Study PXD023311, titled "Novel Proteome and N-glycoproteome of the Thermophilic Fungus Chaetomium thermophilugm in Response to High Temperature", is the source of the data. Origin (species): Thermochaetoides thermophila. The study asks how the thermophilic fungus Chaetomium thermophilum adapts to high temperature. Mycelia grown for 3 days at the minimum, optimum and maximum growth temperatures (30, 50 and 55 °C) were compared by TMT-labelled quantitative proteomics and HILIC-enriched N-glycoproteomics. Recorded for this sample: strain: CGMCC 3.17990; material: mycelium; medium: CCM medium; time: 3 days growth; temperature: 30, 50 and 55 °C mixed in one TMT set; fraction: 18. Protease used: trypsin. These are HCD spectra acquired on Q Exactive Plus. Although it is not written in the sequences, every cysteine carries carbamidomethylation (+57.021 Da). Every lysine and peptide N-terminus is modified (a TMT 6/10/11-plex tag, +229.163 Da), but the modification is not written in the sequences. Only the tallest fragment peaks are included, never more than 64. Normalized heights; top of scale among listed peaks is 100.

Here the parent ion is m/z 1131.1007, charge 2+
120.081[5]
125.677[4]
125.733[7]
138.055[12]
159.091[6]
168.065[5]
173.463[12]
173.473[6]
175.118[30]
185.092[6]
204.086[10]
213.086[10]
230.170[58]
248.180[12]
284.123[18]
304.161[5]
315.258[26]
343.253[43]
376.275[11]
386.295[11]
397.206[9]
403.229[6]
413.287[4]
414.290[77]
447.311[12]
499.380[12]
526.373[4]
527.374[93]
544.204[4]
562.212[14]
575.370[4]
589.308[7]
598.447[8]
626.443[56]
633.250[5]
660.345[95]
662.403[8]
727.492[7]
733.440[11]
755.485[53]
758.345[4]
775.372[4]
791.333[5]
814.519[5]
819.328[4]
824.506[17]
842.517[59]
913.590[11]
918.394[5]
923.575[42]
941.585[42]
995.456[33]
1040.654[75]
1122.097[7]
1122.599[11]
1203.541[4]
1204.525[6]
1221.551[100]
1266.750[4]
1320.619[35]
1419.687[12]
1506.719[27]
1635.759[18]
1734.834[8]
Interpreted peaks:
175.118	y1
304.161	y2
403.229	y3
589.308	y4
660.345	y5
775.372	y6
995.456	y8
1221.551	y10
1320.619	y11
1419.687	y12
1506.719	y13
1635.759	y14
1734.834	y15
343.253	b1
414.290	b2
527.374	b3
626.443	b4
755.485	b5
842.517	b6
941.585	b7
1040.654	b8
1266.750	b10
758.345	y6-NH3
1203.541	y10-H2O
1204.525	y10-NH3
824.506	b6-H2O
923.575	b7-H2O
315.258	a1
386.295	a2
499.380	a3
598.447	a4
727.492	a5
814.519	a6
913.590	a7
1122.097	precursor-H2O++
1122.599	precursor-NH3++
284.123	int. PEG
562.212	int. PEGYD
633.250	int. PEGYDA
159.091	imm(W)
230.170	whole tag
Likeliest peptide: LALVESVVPEGYDAWVER
Estimated probability: 99%
Other candidates: none
PTMs: only the fixed ones
Molecular formula: C101[13C]4H162N23[15N]O31
Bonds covered: 15 of 17
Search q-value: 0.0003
Measured neutral mass: 2260.187 Da
Residues the ladder does not order: P9-E10, G11-Y12